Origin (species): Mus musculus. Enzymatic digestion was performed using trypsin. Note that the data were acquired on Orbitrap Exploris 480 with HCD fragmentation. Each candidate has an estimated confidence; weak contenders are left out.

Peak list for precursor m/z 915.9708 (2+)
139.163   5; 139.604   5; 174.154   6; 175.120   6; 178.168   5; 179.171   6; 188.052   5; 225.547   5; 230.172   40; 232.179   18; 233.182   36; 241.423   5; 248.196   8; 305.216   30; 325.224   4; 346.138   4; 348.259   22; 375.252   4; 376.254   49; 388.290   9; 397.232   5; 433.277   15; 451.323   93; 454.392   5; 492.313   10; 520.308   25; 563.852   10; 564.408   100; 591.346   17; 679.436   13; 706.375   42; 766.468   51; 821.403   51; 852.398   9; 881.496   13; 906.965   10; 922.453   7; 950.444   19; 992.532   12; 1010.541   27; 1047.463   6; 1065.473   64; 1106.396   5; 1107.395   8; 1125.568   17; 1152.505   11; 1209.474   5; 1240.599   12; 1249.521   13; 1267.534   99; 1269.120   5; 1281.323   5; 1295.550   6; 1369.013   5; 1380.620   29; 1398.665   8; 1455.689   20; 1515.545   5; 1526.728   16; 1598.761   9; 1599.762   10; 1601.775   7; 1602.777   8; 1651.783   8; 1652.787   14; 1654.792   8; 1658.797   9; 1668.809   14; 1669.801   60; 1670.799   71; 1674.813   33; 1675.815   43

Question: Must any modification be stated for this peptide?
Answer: Yes. The peptide carries the following: a TMTpro tag on the N-terminus and a TMTpro tag on K12.

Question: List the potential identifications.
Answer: [TMTpro]-AGSADDEDSDIK[TMTpro] (confidence 0.99)

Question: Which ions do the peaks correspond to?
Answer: 451.323 = y1 +K[TMTpro], 564.408 = y2 +I, 679.436 = y3 +D, 766.468 = y4 +S, 881.496 = y5 +D, 1010.541 = y6 +E, 1125.568 = y7 +D, 1240.599 = y8 +D, 1398.665 = y10 +SA, 1455.689 = y11 +G, 376.254 = b1 +[TMTpro]-A, 433.277 = b2 +G, 520.308 = b3 +S, 591.346 = b4 +A, 706.375 = b5 +D, 821.403 = b6 +D, 950.444 = b7 +E, 1065.473 = b8 +D, 1152.505 = b9 +S, 1267.534 = b10 +D, 1380.620 = b11 +I, 992.532 = y6-H2O, 1047.463 = b8-H2O, 1249.521 = b10-H2O, 348.259 = a1, 492.313 = a3, 922.453 = a7, 906.965 = prec-H2O 2+, 305.216 = whole tag

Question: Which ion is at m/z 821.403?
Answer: The peak at m/z 821.403 is assigned to b6, which represents the first 6 residues (AGSADD), charge 1+.

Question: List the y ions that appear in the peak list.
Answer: y1, y2, y3, y4, y5, y6, y7, y8, y10 and y11.